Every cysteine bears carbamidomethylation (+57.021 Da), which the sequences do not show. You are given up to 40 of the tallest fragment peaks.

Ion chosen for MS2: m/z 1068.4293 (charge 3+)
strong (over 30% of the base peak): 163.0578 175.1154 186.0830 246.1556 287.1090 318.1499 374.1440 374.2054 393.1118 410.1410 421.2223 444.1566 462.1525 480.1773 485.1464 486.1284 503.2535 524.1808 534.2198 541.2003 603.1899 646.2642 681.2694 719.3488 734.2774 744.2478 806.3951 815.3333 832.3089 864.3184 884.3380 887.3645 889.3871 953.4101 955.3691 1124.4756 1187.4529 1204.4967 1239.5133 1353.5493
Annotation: y_2 (246.1556); y_4 (503.2535); y_9++ (534.2198); b_6-H2O (541.2003); y_14++ (734.2774); b_9 (832.3089); y_17-NH3++ (884.3380); y_8 (953.4101); y_10 (1124.4756); b_13-NH3 (1187.4529); b_13 (1204.4967); y_11 (1239.5133); y_13 (1353.5493)
Sequence: NASNDGSEGMLGAGTGMDANGGN[Deamidated]GNM[Oxidation]SSEEQAR, probability 0.85; something else, probability 0.15
Modifications: deamidation on N23 and oxidation on M26; Theoretical neutral mass: 3202.2470 Da; Precursor error: +6.0 ppm; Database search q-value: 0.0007; Protein match: Peptidoglycan-associated lipoprotein (pal, P0A913); Species: Escherichia coli; Observed mass: 3202.266 Da; Stretches of unproven order: N1-G9, M10-A13, G14-A19, M26-E29, E30-Q31, A32-R33

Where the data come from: Organism(s): Escherichia coli. Sample details: extract: phosphopeptide enrichment. Proteins were cut into peptides with trypsin. Instrument used: TripleTOF 5600.